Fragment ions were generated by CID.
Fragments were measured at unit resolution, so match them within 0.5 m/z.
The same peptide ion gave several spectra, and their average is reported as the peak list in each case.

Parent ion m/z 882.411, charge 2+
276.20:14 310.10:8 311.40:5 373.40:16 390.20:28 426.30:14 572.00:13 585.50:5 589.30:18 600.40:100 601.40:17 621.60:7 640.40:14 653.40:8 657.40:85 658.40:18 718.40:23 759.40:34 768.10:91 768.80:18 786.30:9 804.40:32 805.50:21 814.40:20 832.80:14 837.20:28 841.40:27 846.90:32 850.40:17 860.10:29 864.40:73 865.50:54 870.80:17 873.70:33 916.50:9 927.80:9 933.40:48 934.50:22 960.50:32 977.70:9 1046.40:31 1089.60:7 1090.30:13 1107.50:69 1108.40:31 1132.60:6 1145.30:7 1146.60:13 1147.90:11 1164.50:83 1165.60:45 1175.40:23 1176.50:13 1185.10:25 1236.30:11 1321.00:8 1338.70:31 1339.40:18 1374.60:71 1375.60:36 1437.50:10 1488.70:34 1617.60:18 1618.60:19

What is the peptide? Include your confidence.
DNPVYELEM[+15.9949]GPINEK
Estimated probability: 99%
Not ruled out: none

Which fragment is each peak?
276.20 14 y(2)
310.10 8 b(3)-NH3
311.40 5 ?
373.40 16 ?
390.20 28 y(3)
426.30 14 b(4)
572.00 13 ?
585.50 5 ?
589.30 18 b(5)
600.40 100 y(5)
601.40 17 y(5) isotope
621.60 7 ?
640.40 14 y(6)-NH3
653.40 8 ?
657.40 85 y(6)
658.40 18 y(6) isotope
718.40 23 b(6)
759.40 34 ?
768.10 91 y(13)++
768.80 18 ?
786.30 9 ?
804.40 32 y(7)
805.50 21 y(7) isotope
814.40 20 b(7)-NH3
832.80 14 ?
837.20 28 ?
841.40 27 ?
846.90 32 ?
850.40 17 ?
860.10 29 ?
864.40 73 ?
865.50 54 ?
870.80 17 ?
873.70 33 precursor-H2O++
916.50 9 y(8)-NH3
927.80 9 ?
933.40 48 y(8)
934.50 22 y(8) isotope
960.50 32 b(8)
977.70 9 ?
1046.40 31 y(9)
1089.60 7 b(9)-H2O
1090.30 13 ?
1107.50 69 b(9)
1108.40 31 b(9) isotope
1132.60 6 ?
1145.30 7 ?
1146.60 13 ?
1147.90 11 ?
1164.50 83 b(10)
1165.60 45 b(10) isotope
1175.40 23 ?
1176.50 13 ?
1185.10 25 ?
1236.30 11 ?
1321.00 8 ?
1338.70 31 y(11)
1339.40 18 ?
1374.60 71 b(12)
1375.60 36 b(12) isotope
1437.50 10 ?
1488.70 34 b(13)
1617.60 18 b(14)
1618.60 19 b(14) isotope

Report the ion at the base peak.
Assignment for m/z 600.40: y(5), i.e. the last 5 residues (PINEK), charge 1+.

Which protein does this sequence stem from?
Transport protein particle 20 kDa subunit (trs20, Q9USZ5), residues 12 to 26.

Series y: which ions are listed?
y2, y3, y5, y6, y7, y8, y9, y11 and y13.